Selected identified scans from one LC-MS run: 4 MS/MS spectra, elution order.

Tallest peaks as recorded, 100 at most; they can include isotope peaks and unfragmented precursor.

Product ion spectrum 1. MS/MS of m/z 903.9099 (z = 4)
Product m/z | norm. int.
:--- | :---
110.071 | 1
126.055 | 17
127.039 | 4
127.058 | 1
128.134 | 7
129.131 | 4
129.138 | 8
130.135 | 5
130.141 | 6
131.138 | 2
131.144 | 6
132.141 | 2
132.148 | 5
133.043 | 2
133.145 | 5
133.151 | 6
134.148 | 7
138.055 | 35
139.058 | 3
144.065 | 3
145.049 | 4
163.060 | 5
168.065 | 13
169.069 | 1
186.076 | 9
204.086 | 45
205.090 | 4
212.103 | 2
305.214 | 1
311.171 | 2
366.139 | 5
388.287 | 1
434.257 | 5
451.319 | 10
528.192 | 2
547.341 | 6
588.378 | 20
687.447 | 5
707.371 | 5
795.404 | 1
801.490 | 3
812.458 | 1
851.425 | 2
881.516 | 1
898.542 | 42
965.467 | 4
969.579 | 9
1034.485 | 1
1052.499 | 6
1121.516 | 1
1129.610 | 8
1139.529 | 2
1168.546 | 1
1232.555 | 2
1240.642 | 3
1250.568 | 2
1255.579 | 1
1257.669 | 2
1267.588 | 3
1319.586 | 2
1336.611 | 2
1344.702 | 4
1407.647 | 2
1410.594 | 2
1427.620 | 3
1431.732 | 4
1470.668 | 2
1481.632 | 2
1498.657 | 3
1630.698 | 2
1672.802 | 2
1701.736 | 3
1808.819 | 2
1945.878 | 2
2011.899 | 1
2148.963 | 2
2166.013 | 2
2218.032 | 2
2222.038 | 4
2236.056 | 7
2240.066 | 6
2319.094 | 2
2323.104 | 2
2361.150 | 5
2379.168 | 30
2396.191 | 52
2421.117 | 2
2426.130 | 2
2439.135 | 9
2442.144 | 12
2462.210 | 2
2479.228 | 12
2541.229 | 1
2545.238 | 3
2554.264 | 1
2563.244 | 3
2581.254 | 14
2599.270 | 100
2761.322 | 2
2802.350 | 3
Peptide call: [TMTpro]-EIC[Carbamidomethyl]SGN[Glycan:HexNAc2Hex5]SSQC[Carbamidomethyl]APNVHK[TMTpro]
Confidence: strong
Not ruled out: none in contention
PTMs: a TMTpro tag on the N-terminus, carbamidomethylation on C3, an N-glycan of composition HexNAc2Hex5 on N6, carbamidomethylation on C10 and a TMTpro tag on K16
Elemental formula: C132[13C]14H240N28[15N]4O68S2
Share of listed intensity explained: 74%
Peak annotations: y1 451.32, y2 588.38, y3 687.45, y4 801.49, y5 898.54, y6 969.58, y7 1129.61, y8 1257.67, y9 1344.70, y10 1431.73, b1 434.26, b2 547.34, b3 707.37, b5 851.43, b6 965.47, b7 1052.50, b8 1139.53, b9 1267.59, b10 1427.62, b11 1498.66, b14 1808.82, b15 1945.88, y5-NH3 881.52, y8-NH3 1240.64, y13-NH3 1672.80, b7-H2O 1034.49, b8-H2O 1121.52, b9-NH3 1250.57, b10-NH3 1410.59, b11-NH3 1481.63, a11 1470.67, HexNAc fragment 138.06, HexNAc fragment 144.07, HexNAc-2H2O 168.07, HexNAc-H2O 186.08, HexNAc 204.09, HexHexNAc 366.14, Hex2HexNAc 528.19, Y0 2396.19, Y1 2599.27, Y2 2802.35, PN internal 212.10, PNV internal 311.17, Imm-H 110.07, Imm-C(cam) 133.04, tag ion 305.21, reporter 128.13, reporter 129.13, reporter 129.14, reporter 130.14, reporter 130.14, reporter 131.14, reporter 131.14, reporter 132.14, reporter 132.15, reporter 133.15, reporter 133.15, reporter 134.15, HexNAc fragment M+1 139.06, HexNAc-2H2O M+1 169.07, HexNAc M+1 205.09

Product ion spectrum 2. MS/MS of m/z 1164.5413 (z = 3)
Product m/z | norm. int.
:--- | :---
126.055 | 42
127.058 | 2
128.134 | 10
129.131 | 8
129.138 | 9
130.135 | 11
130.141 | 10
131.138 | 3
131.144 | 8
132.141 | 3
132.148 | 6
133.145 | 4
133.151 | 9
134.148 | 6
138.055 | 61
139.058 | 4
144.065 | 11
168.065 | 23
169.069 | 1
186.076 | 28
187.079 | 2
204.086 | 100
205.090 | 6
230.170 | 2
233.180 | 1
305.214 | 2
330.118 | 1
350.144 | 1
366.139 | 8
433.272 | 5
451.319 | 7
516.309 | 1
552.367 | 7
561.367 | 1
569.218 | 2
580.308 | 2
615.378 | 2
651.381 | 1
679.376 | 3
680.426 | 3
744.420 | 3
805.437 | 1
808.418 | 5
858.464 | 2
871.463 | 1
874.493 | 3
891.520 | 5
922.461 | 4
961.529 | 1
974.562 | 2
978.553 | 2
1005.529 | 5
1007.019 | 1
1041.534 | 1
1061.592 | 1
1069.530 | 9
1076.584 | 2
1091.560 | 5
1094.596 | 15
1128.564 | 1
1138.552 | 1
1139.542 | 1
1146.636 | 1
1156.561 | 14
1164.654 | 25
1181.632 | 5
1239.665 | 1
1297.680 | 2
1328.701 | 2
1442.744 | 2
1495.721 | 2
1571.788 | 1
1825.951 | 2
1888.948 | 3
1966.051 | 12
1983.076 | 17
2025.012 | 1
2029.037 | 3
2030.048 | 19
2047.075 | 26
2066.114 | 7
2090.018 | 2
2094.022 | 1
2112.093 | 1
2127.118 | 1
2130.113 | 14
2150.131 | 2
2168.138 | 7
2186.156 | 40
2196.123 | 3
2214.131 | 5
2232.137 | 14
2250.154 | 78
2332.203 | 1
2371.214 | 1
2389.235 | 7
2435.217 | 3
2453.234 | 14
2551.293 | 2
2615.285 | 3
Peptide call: [TMTpro]-QM[Oxidation]VENFSPNQTK[TMTpro] with an N-glycan of about 1445 Da, composition not settled
Confidence: strong
Not ruled out: none in contention
Peak annotations: y1 451.32, y2 552.37, y3 680.43, y5 891.52, y6 978.55, y8 1239.67, b1 433.27, b2 580.31, b3 679.38, b4 808.42, b5 922.46, b6 1069.53, b7 1156.56, b10 1495.72, y5-NH3 874.49, y6-NH3 961.53, b2-CH4SO 516.31, b3-CH4SO 615.38, b4-CH4SO 744.42, b5-CH4SO 858.46, b6-CH4SO 1005.53, b7-H2O 1138.55, a3 651.38, a6 1041.53, a7 1128.56, HexNAc fragment 138.06, HexNAc fragment 144.07, HexNAc-2H2O 168.07, HexNAc-H2O 186.08, HexNAc 204.09, HexHexNAc 366.14, Y0 2047.08, Y1 2250.15, Y2 2453.23, Y3 2615.29, tag ion 305.21, reporter 128.13, reporter 129.13, reporter 129.14, reporter 130.14, reporter 130.14, reporter 131.14, reporter 131.14, reporter 132.14, reporter 132.15, reporter 133.15, reporter 133.15, reporter 134.15, HexNAc fragment M+1 139.06, HexNAc-2H2O M+1 169.07, HexNAc-H2O M+1 187.08, HexNAc M+1 205.09

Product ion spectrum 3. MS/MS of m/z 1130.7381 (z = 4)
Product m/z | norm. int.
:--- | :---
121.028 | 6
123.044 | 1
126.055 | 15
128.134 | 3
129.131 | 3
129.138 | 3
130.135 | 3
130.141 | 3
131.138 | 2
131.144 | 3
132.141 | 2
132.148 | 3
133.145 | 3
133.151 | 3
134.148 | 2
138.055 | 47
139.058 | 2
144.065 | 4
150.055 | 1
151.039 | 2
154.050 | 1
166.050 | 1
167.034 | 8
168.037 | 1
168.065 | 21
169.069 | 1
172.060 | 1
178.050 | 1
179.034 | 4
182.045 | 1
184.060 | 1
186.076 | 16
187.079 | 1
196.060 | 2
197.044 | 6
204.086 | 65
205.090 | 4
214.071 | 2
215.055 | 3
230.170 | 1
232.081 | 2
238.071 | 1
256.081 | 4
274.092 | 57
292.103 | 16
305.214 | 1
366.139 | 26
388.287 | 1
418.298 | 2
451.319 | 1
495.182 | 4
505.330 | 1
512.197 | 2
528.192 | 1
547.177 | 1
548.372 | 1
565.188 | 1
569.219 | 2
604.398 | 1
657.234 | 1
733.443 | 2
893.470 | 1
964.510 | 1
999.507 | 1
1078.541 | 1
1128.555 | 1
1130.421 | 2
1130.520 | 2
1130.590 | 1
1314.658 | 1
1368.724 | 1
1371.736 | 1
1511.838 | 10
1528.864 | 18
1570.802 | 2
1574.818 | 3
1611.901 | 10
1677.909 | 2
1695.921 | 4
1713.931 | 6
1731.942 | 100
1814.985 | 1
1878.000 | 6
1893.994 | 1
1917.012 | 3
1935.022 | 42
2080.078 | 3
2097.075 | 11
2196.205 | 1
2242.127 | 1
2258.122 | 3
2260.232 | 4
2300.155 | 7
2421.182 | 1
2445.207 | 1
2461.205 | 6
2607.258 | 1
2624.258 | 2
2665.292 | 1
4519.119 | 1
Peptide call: [TMTpro]-LSVEC[Carbamidomethyl]ANK[TMTpro] plus an N-glycan near 2991 Da; its composition is open
Confidence: strong
Not ruled out: none in contention
Peak annotations: y1 451.32, b1 418.30, b4 733.44, b6 964.51, HexNAc fragment 138.06, HexNAc fragment 144.07, HexNAc-2H2O 168.07, HexNAc-H2O 186.08, HexNAc 204.09, NeuAc-H2O 274.09, NeuAc 292.10, HexHexNAc 366.14, HexHexNAcFuc 512.20, HexHexNAcNeuAc 657.23, Y0 1528.86, Y1 1731.94, Y1+Fuc 1878.00, Y2 1935.02, Y3 2097.08, tag ion 305.21, reporter 128.13, reporter 129.13, reporter 129.14, reporter 130.14, reporter 130.14, reporter 131.14, reporter 131.14, reporter 132.14, reporter 132.15, reporter 133.15, reporter 133.15, reporter 134.15, HexNAc fragment M+1 139.06, HexNAc-2H2O M+1 169.07, HexNAc-H2O M+1 187.08, HexNAc M+1 205.09

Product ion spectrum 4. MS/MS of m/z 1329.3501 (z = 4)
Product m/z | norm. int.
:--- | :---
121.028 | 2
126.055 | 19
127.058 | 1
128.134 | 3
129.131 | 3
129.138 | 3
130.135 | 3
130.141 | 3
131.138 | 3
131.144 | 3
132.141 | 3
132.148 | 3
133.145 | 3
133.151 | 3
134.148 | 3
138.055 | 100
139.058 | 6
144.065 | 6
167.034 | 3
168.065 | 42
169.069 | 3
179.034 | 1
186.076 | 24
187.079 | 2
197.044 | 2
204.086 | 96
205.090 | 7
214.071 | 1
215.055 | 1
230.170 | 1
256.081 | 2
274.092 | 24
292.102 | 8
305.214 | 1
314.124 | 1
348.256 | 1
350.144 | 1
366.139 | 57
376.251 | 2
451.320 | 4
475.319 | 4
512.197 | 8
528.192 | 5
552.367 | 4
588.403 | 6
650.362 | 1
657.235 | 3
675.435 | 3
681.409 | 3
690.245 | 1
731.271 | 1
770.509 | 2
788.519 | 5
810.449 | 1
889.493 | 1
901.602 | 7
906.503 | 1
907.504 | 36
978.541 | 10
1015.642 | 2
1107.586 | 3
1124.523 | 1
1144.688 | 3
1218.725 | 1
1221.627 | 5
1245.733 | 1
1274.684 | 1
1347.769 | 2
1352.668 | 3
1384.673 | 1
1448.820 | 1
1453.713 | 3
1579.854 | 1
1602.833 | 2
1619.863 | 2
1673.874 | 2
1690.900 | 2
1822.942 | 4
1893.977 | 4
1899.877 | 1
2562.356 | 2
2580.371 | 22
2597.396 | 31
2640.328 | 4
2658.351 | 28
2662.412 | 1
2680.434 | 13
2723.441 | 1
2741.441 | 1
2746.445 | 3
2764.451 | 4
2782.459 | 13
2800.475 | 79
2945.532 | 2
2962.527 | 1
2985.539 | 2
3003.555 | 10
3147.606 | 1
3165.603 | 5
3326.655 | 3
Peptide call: [TMTpro]-AVISLLN[Glycan:HexNAc5Hex6Fuc1NeuAc2]ETMNEAPEETK[TMTpro] via the M+1 peak
Confidence: strong
Not ruled out: none in contention
PTMs: a TMTpro tag on the N-terminus, an N-glycan of composition HexNAc5Hex6Fuc1NeuAc2 on N7 and a TMTpro tag on K18
Elemental formula: C204[13C]14H360N30[15N]4O113S
Share of listed intensity explained: 81%
Peak annotations: y1 451.32, y2 552.37, y3 681.41, y4 810.45, y5 907.50, y6 978.54, y7 1107.59, y8 1221.63, y9 1352.67, y10 1453.71, b1 376.25, b2 475.32, b3 588.40, b4 675.44, b5 788.52, b6 901.60, b7 1015.64, b8 1144.69, b9 1245.73, b12 1619.86, b13 1690.90, y5-H2O 889.49, b5-H2O 770.51, b12-NH3 1602.83, b13-NH3 1673.87, HexNAc fragment 138.06, HexNAc fragment 144.07, HexNAc-2H2O 168.07, HexNAc-H2O 186.08, HexNAc 204.09, NeuAc-H2O 274.09, NeuAc 292.10, HexHexNAc 366.14, HexHexNAcFuc 512.20, Hex2HexNAc 528.19, HexHexNAcNeuAc 657.24, Y0 2597.40, Y1 2800.48, Y2 3003.56, Y3 3165.60, tag ion 305.21, reporter 128.13, reporter 129.13, reporter 129.14, reporter 130.14, reporter 130.14, reporter 131.14, reporter 131.14, reporter 132.14, reporter 132.15, reporter 133.15, reporter 133.15, reporter 134.15, HexNAc fragment M+1 139.06, HexNAc-2H2O M+1 169.07, HexNAc-H2O M+1 187.08, HexNAc M+1 205.09

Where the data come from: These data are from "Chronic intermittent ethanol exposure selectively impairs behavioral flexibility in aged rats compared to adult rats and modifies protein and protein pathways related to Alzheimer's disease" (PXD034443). Species sampled: Rattus norvegicus. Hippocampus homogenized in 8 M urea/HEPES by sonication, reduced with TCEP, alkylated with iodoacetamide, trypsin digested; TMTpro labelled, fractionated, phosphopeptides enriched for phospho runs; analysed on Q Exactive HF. Recorded for this sample: material: hippocampus; time: aged (70 weeks old at start); tmt mix: ethanol gavage and water gavage rats; fraction: 21. Protease used: trypsin. The measurements were made on Q Exactive HF.